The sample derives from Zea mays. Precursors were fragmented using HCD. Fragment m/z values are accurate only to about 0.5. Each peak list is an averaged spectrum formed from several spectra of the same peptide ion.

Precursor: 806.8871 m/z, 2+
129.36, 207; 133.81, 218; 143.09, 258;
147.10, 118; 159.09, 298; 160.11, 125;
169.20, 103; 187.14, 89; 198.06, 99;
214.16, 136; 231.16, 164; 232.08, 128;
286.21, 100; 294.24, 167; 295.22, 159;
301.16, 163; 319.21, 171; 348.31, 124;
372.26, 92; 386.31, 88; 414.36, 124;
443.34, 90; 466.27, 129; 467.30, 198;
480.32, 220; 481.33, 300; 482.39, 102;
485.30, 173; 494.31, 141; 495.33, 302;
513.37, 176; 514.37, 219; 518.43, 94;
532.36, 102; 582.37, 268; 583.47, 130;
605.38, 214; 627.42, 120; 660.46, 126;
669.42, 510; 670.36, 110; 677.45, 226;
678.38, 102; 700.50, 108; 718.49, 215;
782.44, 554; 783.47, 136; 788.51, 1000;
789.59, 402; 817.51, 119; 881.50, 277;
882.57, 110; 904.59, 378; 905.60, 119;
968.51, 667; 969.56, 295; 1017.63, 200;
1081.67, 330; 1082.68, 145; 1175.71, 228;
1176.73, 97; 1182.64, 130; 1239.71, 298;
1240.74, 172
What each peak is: 147.10 is y1, 348.31 is y3, 495.33 is y4, 582.37 is y5, 669.42 is y6, 782.44 is y7, 881.50 is y8, 968.51 is y9, 1081.67 is y10, 1182.64 is y11, 1239.71 is y12, 700.50 is y13++, 143.09 is b2, 214.16 is b3, 532.36 is b6, 514.37 is b6-H2O, 627.42 is b7-H2O, 583.47 is y5 iso1, 670.36 is y6 iso1, 783.47 is y7 iso1, 882.57 is y8 iso1, 969.56 is y9 iso1, 1082.68 is y10 iso1, 1240.74 is y12 iso1
Interpretation: AAAC(+57.02)GTLSVLSSM(+15.99)SNK
Confidence: confident, 99%
Could also be: none found
Formula: C64H113N19O25S2; Monoisotopic mass: 1611.7596 Da; Matched intensity: 43%; Stretches of unproven order: S14-N15